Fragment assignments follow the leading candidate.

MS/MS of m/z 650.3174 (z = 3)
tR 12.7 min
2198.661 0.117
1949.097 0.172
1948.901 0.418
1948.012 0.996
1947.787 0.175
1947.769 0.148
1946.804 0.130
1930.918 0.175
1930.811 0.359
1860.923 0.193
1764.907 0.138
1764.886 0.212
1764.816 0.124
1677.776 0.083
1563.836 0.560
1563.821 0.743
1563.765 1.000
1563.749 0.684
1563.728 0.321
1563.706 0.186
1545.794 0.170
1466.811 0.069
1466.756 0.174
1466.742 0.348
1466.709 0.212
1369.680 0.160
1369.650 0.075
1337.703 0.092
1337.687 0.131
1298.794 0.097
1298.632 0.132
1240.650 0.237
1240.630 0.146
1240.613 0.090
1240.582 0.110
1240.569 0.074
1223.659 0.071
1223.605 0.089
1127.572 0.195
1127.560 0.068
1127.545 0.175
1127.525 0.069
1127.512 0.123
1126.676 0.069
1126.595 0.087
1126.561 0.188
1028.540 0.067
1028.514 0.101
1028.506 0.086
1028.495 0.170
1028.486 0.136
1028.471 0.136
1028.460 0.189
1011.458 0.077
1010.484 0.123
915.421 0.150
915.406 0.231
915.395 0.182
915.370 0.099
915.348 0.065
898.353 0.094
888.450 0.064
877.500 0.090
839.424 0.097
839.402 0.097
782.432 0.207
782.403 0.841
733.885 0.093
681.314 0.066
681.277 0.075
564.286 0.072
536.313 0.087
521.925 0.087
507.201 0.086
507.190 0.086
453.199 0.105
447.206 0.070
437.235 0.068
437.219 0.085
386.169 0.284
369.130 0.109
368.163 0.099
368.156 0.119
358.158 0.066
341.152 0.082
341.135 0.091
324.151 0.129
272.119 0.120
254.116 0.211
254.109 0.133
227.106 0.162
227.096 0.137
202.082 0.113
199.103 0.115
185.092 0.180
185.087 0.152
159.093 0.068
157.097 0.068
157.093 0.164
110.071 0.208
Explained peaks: 110.071 immonium H; 157.097 a2; 185.092 b2; 227.106 y2; 254.116 b3-H2O; 272.119 b3; 324.151 internal-PPE; 341.152 y3; 368.156 b4-H2O; 369.130 b4-NH3; 386.169 b4; 437.235 internal-PPEI; 536.313 internal-PPEIV; 564.286 y10²⁺; 733.885 y13²⁺; 782.403 y14²⁺; 839.424 y15²⁺; 898.353 y8-NH3; 915.395 y8; 1010.484 y9-H2O; 1011.458 y9-NH3; 1028.471 y9; 1127.545 y10; 1223.605 y11-NH3; 1240.630 y11; 1369.680 y12; 1466.709 y13; 1545.794 y14-H2O; 1563.765 y14; 1677.776 y15; 1764.886 y16
Peptide candidates:
1. SPSNPPEIVISSREDNHA (almost certain, 99%)
Elemental formula: C81H129N25O31
Monoisotopic mass: 1947.9286 Da
Precursor error: +0.9 ppm
Matched intensity: 33%
Measured neutral mass: 1947.930 Da
Stretches of unproven order: S1-P2, S11-D15, H17-A18

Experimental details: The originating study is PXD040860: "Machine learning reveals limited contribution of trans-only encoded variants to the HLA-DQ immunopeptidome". This sample is of Homo sapiens origin. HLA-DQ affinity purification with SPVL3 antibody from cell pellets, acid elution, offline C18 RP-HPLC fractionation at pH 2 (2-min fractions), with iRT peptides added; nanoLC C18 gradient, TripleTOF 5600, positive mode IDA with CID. Sample details: run type: fraction series; strain: IHW09031; material: HLA-homozygous B lymphoblastoid cells; medium: RPMI with 15% fetal bovine serum and sodium pyruvate; extract: HLA-DQ-bound peptides (SPVL3 antibody affinity eluate); fraction: RP-HPLC fraction 18. Take into account that no protease digestion was applied to these peptides. Instrument = TripleTOF 5600.